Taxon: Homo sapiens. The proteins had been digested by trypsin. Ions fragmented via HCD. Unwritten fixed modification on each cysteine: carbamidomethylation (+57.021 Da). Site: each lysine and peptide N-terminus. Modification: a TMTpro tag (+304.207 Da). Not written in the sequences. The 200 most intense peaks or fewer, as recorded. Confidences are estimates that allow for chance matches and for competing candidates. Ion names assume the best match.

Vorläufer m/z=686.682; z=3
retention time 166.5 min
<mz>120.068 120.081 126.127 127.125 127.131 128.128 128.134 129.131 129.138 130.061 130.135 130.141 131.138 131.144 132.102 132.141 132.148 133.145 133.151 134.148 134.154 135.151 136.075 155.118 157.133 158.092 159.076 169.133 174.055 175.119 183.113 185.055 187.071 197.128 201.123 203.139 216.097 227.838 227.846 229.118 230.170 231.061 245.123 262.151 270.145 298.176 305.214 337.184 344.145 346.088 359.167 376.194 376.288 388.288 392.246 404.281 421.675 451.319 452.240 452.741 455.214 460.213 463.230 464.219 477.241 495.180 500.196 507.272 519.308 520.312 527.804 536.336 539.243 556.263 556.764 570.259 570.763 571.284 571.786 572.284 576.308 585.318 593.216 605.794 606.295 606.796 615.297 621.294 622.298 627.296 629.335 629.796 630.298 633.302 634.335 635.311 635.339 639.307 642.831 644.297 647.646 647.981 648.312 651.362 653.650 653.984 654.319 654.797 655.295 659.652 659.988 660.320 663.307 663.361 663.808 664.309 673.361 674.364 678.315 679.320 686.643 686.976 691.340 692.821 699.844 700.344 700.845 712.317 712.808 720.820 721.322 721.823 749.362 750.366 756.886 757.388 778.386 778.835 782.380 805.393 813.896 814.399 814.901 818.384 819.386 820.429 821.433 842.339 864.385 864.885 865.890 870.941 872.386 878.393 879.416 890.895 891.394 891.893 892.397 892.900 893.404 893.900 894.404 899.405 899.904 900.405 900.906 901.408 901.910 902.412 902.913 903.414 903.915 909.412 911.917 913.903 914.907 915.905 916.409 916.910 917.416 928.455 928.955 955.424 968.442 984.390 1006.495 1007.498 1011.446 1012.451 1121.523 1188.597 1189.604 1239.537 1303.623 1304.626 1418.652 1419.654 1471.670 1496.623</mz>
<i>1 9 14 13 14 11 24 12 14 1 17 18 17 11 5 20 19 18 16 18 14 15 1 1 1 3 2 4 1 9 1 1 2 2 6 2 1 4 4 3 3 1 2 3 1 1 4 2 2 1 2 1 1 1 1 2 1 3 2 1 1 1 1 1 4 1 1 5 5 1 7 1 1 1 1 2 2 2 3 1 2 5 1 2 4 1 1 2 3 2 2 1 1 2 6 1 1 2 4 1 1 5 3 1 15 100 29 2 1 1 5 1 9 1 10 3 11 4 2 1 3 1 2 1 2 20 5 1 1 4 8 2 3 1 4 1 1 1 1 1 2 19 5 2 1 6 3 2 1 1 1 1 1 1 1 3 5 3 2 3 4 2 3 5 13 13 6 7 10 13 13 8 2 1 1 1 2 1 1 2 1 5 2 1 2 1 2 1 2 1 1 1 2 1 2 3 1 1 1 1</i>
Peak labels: 203.139 (y2) | 392.246 (b1) | 507.272 (b2) | 622.298 (b3) | 527.804 (b4++) | 585.318 (b5++) | 642.831 (b6++) | 700.344 (b7++) | 756.886 (b8++) | 814.399 (b9++) | 870.941 (b10++) | 928.455 (b11++) | 576.308 (b5-H2O++) | 691.340 (b7-H2O++) | 805.393 (b9-H2O++) | 305.214 (cleaved tag) | 126.127 (reporter) | 127.125 (reporter) | 127.131 (reporter) | 128.128 (reporter) | 128.134 (reporter) | 129.131 (reporter) | 129.138 (reporter) | 130.135 (reporter) | 130.141 (reporter) | 131.138 (reporter) | 131.144 (reporter) | 132.141 (reporter) | 132.148 (reporter) | 133.145 (reporter) | 133.151 (reporter) | 134.148 (reporter) | 134.154 (reporter) | 135.151 (reporter) | 700.845 (b7++ iso1) | 757.388 (b8++ iso1) | 814.901 (b9++ iso1) | 928.955 (b11++ iso1)
Top hit: SDN[+0.9840]KDDDIDIDAI - 0.99
Modified residues: deamidation on N3
Chemical formula: C74[13C]14H142N16[15N]4O35
Calculated mass: 2057.0298 Da
Matched intensity: 41%
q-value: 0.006
Organism: Homo sapiens
Neutral mass: 2057.024 Da
Stretches of unproven order: A12-I13